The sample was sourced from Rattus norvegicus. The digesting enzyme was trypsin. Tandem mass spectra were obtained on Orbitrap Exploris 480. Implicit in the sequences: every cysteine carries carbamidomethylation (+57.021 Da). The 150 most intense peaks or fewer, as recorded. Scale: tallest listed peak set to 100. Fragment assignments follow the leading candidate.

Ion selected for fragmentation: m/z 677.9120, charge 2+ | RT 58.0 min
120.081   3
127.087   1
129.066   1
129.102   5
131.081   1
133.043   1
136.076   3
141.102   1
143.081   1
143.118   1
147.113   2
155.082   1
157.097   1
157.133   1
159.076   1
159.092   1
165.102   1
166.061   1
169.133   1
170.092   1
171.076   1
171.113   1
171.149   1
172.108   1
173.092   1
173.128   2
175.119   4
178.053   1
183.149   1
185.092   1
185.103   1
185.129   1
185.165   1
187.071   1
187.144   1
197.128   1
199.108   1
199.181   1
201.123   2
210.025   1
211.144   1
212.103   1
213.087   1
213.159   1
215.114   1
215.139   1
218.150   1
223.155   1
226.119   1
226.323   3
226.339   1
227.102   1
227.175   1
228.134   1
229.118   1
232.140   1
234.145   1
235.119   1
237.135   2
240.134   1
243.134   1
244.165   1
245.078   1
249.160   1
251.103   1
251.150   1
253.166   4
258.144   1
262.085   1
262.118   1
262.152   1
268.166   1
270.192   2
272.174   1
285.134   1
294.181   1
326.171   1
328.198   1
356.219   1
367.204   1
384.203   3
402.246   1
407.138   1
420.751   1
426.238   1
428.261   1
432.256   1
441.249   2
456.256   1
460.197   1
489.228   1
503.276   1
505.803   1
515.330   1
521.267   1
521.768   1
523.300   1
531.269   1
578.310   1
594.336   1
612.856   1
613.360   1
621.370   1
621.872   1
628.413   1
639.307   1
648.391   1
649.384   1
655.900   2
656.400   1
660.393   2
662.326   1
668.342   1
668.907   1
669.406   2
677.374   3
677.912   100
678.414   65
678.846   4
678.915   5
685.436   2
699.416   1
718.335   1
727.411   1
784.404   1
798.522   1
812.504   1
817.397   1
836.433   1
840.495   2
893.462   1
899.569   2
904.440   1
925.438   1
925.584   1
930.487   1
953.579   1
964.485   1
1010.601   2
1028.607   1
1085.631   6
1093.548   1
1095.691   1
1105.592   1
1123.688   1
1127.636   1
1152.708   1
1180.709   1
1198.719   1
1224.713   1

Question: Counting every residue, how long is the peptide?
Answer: 13 residues.

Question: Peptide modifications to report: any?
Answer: No, none to report.

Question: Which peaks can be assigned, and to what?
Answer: 175.119 y(1) +R | 232.140 y(2) +G | 402.246 y(4) +GL | 515.330 y(5) +I | 628.413 y(6) +I | 685.436 y(7) +G | 798.522 y(8) +L | 899.569 y(9) +T | 1028.607 y(10) +E | 1085.631 y(11) +G | 621.370 y(12)^2+ +R | 270.192 b(2) +IR | 456.256 b(4) +GE | 727.411 b(7) +TLG | 840.495 b(8) +I | 420.751 b(8)^2+ | 953.579 b(9) +I | 1010.601 b(10) +G | 505.803 b(10)^2+ | 1123.688 b(11) +L | 1180.709 b(12) +G | 215.114 y(2)-NH3 | 328.198 y(3)-NH3 | 1224.713 y(12)-NH3 | 612.856 y(12)-NH3^2+ | 253.166 b(2)-NH3 | 428.261 a(4) | 699.416 a(7) | 812.504 a(8) | 925.584 a(9) | 1095.691 a(11) | 1152.708 a(12) | 668.907 prec-H2O^2+ | 669.406 prec-NH3^2+ | 677.912 prec^2+ | 228.134 internal-GLG | 613.360 y(12)-NH3^2+ isotope | 621.872 y(12)^2+ isotope | 678.414 prec^2+ isotope | 678.915 prec^2+ 2nd isotope

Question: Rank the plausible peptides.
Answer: {"IRGETLGIIGLGR": "99%"}

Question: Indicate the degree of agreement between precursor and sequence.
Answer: The calculated m/z comes out at 677.9119, for an error of +0.2 ppm.

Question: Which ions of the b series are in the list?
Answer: b2, b4, b7, b8, b9, b10, b11 and b12.

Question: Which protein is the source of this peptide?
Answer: C-terminal-binding protein 1 (Ctbp1, Q9Z2F5), residues 161 to 173.